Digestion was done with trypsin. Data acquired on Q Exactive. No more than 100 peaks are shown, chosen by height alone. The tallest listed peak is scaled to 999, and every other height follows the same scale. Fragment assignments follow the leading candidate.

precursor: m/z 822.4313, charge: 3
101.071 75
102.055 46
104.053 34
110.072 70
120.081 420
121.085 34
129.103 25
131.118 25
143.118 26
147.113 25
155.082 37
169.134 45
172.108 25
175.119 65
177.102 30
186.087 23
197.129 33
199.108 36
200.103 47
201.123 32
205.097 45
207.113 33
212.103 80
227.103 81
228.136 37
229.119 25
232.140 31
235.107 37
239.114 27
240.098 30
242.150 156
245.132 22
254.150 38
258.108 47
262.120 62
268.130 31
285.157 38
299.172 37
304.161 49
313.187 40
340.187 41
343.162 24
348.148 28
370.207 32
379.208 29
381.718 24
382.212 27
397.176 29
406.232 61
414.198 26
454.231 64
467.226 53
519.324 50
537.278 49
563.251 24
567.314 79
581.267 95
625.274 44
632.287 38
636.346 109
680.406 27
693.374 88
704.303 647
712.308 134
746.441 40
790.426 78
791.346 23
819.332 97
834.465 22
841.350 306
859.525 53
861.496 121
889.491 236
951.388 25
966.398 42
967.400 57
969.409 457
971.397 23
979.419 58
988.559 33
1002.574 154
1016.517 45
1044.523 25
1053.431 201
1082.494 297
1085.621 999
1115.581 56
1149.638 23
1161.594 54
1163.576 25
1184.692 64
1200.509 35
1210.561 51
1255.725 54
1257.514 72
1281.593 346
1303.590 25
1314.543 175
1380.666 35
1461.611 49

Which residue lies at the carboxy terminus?
K, that is, lysine.

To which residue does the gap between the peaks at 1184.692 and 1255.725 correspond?
Between the peaks lies a gap of 71.033, matching alanine (A), for which the residue mass is 71.037.

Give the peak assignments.
ion	m/z
immonium Q	101.07
immonium E	102.06
immonium M	104.05
immonium H	110.07
y1-H2O	129.10
y1	147.11
int. VP-CO	169.13
int. QA-CO	172.11
int. VP	197.13
int. PE-CO	199.11
int. QA	200.10
int. DI-CO	201.12
int. PE	227.10
int. IN	228.14
int. DI	229.12
b2	239.11
int. EQ-H2O	240.10
int. QL	242.15
int. EQ	258.11
int. QAV	299.17
int. LQA	313.19
int. PEL	340.19
int. DIN	343.16
b6-NH3++	348.15
int. QLQ	370.21
y4	406.23
int. PELN	454.23
b4	467.23
int. PELNI	567.31
b5	581.27
b11-H2O++	632.29
b6	712.31
y7	746.44
b7	841.35
y8	859.53
b8	969.41
y9	988.56
b9	1082.49
y10	1085.62
y11	1184.69
b10	1210.56
y12	1255.73
b11	1281.59
b12	1380.67

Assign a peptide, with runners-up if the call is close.
HTDINMEQLQAVPELNILTASK
Confidence: 0.99
Alternatives: none found

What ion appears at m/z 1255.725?
The ion y12 accounts for m/z 1255.725: the last 12 residues (AVPELNILTASK), charge 1+.

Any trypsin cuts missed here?
No.

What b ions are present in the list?
b2, b4, b5, b6, b7, b8, b9, b10, b11 and b12.